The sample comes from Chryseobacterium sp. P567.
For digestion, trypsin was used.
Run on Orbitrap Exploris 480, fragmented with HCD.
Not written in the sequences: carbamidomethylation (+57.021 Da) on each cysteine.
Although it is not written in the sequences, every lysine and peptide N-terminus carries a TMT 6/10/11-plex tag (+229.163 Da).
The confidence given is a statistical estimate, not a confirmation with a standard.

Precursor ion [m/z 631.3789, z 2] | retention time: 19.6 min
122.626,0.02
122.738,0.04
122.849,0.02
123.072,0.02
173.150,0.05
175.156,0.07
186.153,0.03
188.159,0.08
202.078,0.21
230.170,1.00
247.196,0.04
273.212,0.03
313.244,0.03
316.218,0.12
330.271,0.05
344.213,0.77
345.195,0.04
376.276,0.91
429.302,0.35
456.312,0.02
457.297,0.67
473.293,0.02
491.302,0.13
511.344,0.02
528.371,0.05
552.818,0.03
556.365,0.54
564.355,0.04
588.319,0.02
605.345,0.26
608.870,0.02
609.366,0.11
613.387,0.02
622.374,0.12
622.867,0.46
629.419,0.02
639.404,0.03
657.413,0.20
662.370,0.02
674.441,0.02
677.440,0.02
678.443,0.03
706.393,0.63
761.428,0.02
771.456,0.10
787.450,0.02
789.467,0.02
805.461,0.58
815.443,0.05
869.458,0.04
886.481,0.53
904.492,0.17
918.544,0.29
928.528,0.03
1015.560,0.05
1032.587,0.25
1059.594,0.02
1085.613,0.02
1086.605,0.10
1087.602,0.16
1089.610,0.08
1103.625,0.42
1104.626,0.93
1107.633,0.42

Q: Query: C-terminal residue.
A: That is lysine (K).

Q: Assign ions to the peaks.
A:
376.276	y1
491.302	y2
605.345	y3
706.393	y4
805.461	y5
918.544	y6
344.213	b1
457.297	b2
556.365	b3
657.413	b4
771.456	b5
886.481	b6
473.293	y2-H2O
588.319	y3-NH3
787.450	y5-H2O
639.404	b4-H2O
869.458	b6-NH3
316.218	a1
429.302	a2
528.371	a3
629.419	a4
622.374	prec-H2O++
622.867	prec-NH3++
230.170	cleaved tag

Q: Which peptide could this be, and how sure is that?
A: NIVTNDK
Reliability: confident

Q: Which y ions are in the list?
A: y1, y2, y3, y4, y5 and y6.